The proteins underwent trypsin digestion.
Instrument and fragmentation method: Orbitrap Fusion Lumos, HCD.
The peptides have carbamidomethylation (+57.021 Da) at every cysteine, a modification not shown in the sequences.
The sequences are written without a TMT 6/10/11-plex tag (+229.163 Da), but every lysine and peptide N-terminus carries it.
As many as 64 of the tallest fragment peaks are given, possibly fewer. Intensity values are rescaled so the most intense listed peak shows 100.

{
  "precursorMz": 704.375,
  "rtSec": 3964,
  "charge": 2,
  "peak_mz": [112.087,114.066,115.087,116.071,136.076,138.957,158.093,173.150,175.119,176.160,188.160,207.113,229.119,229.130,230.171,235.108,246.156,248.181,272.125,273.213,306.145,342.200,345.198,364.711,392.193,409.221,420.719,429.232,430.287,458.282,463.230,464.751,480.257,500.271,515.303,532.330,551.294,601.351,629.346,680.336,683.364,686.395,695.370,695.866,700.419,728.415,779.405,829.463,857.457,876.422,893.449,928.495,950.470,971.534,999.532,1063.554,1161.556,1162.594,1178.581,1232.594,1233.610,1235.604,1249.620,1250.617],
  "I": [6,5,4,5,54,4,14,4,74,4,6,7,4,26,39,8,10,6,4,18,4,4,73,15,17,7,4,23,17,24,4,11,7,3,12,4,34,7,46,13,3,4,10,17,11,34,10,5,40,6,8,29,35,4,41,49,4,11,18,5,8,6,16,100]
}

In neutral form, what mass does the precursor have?
1406.735 Da, found by subtracting 1.00728 from the m/z and multiplying the difference by 2.

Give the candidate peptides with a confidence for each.
DLGNVEAAYAR (confidence 0.99)

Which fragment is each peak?
- 112.087: imm. R-17
- 136.076: imm. Y
- 158.093: y1-17
- 175.119: y1
- 207.113: internal AY-28
- 229.119: internal VE
- 229.130: y2-17
- 230.171: cleaved tag
- 235.108: internal AY
- 246.156: y2
- 272.125: internal EAA
- 306.145: internal AAY
- 345.198: b1
- 392.193: y3-17
- 409.221: y3
- 430.287: a2
- 458.282: b2
- 463.230: y4-17
- 480.257: y4
- 515.303: b3
- 551.294: y5
- 601.351: a4
- 629.346: b4
- 680.336: y6
- 695.370: prec-18^2
- 695.866: prec-17^2
- 700.419: a5
- 728.415: b5
- 779.405: y7
- 829.463: a6
- 857.457: b6
- 876.422: y8-17
- 893.449: y8
- 928.495: b7
- 950.470: y9
- 971.534: a8
- 999.532: b8
- 1063.554: y10
- 1162.594: b9

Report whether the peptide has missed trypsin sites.
No.

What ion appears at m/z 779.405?
The peak at m/z 779.405 belongs to y7, i.e. the last 7 residues (VEAAYAR), charge 1+.